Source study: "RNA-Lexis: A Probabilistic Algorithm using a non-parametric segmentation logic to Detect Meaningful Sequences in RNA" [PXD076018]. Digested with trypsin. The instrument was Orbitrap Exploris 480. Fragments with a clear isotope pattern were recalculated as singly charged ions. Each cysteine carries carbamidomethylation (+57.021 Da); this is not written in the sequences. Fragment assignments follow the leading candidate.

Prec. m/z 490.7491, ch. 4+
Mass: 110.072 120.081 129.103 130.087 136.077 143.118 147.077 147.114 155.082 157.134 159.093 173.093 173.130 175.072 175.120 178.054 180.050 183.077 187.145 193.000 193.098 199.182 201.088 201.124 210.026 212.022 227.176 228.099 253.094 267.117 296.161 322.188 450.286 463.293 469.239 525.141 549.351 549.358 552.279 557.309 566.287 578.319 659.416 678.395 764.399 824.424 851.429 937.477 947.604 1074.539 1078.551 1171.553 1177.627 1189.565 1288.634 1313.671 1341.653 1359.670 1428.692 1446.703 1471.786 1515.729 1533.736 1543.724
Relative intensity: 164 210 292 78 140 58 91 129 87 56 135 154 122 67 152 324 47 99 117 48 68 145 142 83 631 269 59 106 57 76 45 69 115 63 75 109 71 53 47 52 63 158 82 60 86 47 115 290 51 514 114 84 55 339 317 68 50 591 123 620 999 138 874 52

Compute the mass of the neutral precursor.
Result 1958.967 Da; calc: (m/z − 1.00728) × 4.

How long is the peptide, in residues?
Residue count: 18.

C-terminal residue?
Arginine, i.e. R.

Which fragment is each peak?
175.120 y1, 322.188 y2, 450.286 y3, 549.351 y4, 678.395 y5, 937.477 y8, 469.239 y8(2+), 1074.539 y9, 1189.565 y10, 1288.634 y11, 1359.670 y12, 1446.703 y13, 1533.736 y14, 201.088 b2, 1171.553 y10-H2O, 1341.653 y12-H2O, 1428.692 y13-H2O, 1515.729 y14-H2O, 183.077 b2-H2O, 296.161 b3-H2O, 173.093 a2, 147.077 internal SS-CO, 173.130 internal LS-CO, 175.072 internal SS, 199.182 internal LL-CO, 201.124 internal LS, 227.176 internal LL, 253.094 internal DH, 110.072 imm H, 120.081 imm F

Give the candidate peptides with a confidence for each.
EALLSSAVDHGSDEVKFR (0.99)

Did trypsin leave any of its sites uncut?
Total missed: 1 (after K16).

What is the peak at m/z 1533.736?
The peak at m/z 1533.736 comes from y14, that is, the last 14 residues (SSAVDHGSDEVKFR), charge 1+.

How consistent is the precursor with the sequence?
Theoretical m/z 490.7497; mass error -1.3 ppm.